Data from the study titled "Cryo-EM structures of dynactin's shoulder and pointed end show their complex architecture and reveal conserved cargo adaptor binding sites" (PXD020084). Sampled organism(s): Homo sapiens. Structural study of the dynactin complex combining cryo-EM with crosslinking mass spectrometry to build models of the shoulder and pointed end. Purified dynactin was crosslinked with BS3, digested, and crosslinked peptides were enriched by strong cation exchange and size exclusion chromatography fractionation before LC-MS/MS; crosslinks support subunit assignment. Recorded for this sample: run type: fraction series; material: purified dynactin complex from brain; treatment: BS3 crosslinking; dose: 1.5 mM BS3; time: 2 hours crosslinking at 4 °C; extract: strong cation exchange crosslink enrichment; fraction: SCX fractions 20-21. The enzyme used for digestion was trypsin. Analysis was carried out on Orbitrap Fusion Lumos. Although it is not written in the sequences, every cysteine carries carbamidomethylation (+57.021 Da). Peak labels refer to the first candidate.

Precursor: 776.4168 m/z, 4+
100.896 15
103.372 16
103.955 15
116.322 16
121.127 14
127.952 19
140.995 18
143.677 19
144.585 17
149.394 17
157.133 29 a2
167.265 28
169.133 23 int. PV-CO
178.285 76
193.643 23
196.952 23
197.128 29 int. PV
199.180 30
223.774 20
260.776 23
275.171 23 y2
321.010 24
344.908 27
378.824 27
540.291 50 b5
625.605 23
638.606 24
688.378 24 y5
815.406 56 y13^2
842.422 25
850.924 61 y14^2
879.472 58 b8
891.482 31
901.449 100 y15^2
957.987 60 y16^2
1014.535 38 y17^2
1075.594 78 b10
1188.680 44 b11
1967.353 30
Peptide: ALAFHPIEPVLITASEDHTLKMWNLQK, strong
Formula: C143H224N36O39S
Calculated monoisotopic mass: 3101.6372 Da
Bonds covered: 9 of 26
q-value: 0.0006
Neutral mass: 3101.638 Da
Residues whose order the peaks leave open: A1-H5, P6-E8, P9-V10, S15-M22, W23-L25, Q26-K27